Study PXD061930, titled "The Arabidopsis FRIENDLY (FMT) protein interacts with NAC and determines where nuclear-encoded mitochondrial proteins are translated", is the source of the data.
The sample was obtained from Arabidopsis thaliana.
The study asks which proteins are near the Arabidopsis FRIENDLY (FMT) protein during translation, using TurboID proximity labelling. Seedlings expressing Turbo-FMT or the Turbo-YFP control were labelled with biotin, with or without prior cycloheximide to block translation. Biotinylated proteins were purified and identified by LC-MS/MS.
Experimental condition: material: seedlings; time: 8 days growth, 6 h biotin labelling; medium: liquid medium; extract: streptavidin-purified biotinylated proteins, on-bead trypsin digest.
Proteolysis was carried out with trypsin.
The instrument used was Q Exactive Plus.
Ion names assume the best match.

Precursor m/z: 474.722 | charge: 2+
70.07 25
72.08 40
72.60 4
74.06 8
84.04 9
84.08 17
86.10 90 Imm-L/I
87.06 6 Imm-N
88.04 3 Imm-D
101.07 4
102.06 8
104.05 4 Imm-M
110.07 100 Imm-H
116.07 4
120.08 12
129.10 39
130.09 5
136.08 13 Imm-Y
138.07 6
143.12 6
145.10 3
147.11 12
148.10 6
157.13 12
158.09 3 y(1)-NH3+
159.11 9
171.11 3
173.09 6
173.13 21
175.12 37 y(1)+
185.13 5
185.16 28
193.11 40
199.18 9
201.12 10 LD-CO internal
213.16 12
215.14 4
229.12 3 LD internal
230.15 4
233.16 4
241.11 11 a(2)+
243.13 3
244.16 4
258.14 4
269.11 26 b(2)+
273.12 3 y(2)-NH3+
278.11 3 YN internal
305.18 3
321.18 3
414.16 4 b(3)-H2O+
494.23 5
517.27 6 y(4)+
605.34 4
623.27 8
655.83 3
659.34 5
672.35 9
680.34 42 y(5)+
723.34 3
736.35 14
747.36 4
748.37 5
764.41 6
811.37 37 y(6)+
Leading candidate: HMYNLDR
P(correct): 95%
Modified residues: none; Chemical formula: C40H61N13O12S; Theoretical neutral mass: 947.4283 Da; Bonds covered: 4 of 6; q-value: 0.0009; Measured neutral mass: 947.429 Da